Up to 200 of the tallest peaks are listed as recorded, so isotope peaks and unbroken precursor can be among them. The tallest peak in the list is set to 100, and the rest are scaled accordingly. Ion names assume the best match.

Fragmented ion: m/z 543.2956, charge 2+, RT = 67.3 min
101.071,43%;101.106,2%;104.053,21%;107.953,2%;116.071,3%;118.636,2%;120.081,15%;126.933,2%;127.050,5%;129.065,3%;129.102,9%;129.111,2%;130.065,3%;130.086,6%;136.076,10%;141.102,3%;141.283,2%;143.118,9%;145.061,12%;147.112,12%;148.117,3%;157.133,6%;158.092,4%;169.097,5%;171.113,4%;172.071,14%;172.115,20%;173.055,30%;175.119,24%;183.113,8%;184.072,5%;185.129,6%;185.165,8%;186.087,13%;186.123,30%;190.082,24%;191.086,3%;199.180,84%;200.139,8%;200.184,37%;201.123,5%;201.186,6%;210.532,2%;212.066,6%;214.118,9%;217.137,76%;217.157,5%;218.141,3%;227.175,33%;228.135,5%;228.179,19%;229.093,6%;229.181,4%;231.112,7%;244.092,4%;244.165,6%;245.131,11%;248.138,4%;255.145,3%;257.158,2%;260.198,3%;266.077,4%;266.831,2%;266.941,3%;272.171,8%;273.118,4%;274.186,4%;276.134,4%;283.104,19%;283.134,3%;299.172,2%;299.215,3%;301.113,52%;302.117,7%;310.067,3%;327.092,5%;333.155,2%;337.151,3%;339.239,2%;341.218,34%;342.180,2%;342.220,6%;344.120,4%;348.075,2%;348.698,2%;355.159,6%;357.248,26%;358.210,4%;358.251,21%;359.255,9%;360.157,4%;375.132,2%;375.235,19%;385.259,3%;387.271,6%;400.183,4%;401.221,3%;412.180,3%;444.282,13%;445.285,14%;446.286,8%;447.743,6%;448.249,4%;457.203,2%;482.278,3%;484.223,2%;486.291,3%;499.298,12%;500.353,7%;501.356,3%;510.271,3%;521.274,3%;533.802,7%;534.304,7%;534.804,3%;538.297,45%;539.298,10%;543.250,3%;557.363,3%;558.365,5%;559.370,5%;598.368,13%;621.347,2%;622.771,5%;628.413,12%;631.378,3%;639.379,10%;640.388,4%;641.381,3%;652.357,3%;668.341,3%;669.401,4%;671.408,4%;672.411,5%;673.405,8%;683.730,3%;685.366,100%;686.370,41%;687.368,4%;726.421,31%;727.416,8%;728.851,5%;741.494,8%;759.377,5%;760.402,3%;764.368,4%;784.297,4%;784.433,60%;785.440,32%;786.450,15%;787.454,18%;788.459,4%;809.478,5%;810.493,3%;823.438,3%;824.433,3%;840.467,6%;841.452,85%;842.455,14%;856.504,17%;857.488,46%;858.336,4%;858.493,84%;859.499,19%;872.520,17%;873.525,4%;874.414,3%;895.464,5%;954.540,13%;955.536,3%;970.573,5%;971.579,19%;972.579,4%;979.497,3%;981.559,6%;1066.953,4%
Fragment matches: Imm-M = 104.053, y1-NH3 = 158.092, y1 = 175.119, a2 = 217.137, a2 M+1 = 218.141, int. GAV = 228.135, int. DGA = 244.092, b2 = 245.131, y2-NH3 = 255.145, y2 = 272.171, b3 = 360.157, y3 = 385.259, y4-NH3 = 482.278, y4 = 499.298, y5 = 598.368, y6 = 669.401, y7 = 726.421, y8-H2O = 823.438, y8 = 841.452, y8 M+1 = 842.455, y9 = 954.540, y9 M+1 = 955.536
Top candidate: MLDGAVNLPR (prob. 0.90)
Mods: none
Molecular formula: C46H80N14O14S
Precursor error: +6.2 ppm
Matched intensity: 18%
Bonds covered: 9 of 9
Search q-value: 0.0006
Source protein: PX domain-containing protein (AXG93_115s1410, A0A176W754)
Residues whose order the peaks leave open: none
Likely co-fragmented peptide: LLANNLSPLK, 2+, precursor 541.83. Ions: y1 = 147.112, b2 = 227.175, y2 = 260.198, y3 = 357.248, y4 = 444.282, y5 = 557.363, b6 = 639.379, y6 = 671.408

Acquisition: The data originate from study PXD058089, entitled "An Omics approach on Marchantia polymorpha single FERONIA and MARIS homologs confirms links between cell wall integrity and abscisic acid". Derived from Marchantia polymorpha. Experimental condition: run type: fraction series; material: thallus with rhizoids; pooled conditions: Tak-1, Tak-2, Mpfer-1, Mpmri-1; extract: strong cation exchange fractionation; fraction: SCX fraction 6. The peptides result from digestion with trypsin. The instrument was Q Exactive Plus, and the fragmentation method was HCD.